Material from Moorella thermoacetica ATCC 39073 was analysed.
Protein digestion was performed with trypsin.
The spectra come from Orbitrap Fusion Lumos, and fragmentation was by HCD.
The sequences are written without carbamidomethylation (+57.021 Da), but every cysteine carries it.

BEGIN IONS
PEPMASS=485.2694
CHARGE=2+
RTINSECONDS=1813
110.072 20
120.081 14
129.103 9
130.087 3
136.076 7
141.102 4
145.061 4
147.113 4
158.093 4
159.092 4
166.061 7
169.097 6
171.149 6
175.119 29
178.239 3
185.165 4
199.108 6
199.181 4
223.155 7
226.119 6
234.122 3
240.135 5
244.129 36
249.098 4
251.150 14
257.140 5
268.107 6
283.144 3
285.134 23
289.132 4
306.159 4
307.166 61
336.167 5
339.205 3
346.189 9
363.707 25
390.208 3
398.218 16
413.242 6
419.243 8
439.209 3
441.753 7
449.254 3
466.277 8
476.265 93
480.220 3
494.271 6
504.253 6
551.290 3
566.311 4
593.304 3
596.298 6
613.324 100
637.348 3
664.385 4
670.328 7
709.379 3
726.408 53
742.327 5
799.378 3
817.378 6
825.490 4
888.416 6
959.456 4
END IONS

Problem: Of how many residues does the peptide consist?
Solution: The peptide is 9 residues long.

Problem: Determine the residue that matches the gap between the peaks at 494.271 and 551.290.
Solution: Spacing 57.019 -> glycine (G), residue mass 57.021.

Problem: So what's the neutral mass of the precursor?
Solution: 968.524 Da, which is the difference m/z − 1.00728 multiplied by 2.

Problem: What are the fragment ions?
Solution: 175.119 y1 +R | 306.159 y2 +M | 419.243 y3 +L | 476.265 y4 +G | 613.324 y5 +H | 307.166 y5++ | 726.408 y6 +L | 363.707 y6++ | 413.242 y7++ +V | 441.753 y8++ +G | 145.061 b2 +SG | 244.129 b3 +V | 494.271 b5 +LH | 551.290 b6 +G | 158.093 y1-NH3 | 289.132 y2-NH3 | 596.298 y5-NH3 | 709.379 y6-NH3 | 226.119 b3-H2O | 339.205 b4-H2O | 466.277 a5 | 223.155 internal LH-CO | 251.150 internal LH | 110.072 immonium H

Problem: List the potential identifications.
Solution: SGVLHGLMR (99%)

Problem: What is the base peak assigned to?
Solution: m/z 613.324 = y5; the last 5 residues (HGLMR), charge 1+.

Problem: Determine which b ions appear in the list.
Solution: b2, b3, b5 and b6.

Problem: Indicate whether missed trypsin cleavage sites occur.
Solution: Missed cleavages: none.